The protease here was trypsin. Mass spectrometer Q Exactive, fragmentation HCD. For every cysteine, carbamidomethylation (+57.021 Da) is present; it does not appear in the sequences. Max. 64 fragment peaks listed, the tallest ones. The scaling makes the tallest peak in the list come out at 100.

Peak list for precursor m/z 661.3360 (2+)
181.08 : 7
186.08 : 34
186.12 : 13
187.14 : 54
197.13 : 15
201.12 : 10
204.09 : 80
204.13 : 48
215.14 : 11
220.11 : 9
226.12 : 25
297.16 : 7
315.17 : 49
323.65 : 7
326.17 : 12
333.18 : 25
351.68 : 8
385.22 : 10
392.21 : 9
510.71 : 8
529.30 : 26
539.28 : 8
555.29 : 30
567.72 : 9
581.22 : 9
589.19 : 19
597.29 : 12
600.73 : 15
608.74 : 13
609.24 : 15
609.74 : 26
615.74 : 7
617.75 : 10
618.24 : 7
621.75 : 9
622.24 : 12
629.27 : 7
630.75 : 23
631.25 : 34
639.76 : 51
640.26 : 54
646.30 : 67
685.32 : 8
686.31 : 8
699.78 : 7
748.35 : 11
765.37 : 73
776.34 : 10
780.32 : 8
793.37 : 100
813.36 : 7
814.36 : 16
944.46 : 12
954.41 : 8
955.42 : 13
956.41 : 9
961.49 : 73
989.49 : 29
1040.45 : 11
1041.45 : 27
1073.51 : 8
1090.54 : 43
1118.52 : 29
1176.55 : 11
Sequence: RVETCFPVEGK
Assignment confidence: secure
Mods: only the fixed ones
Chemical formula: C57H92N16O18S
Mass error: +5.9 ppm
Share of listed intensity explained: 44%
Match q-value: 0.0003
Measured neutral mass: 1320.657 Da
Assignments: 186.12: y2-H2O+; 204.13: y2+; 315.17: y3-H2O+; 323.65: b5++; 326.17: internal-PVE; 333.18: y3+; 385.22: b3+; 529.30: y5+; 629.27: b5-NH3+; 646.30: b5+; 765.37: a6+; 776.34: b6-NH3+; 793.37: b6+; 961.49: a8+; 989.49: b8+; 1090.54: a9+; 1118.52: b9+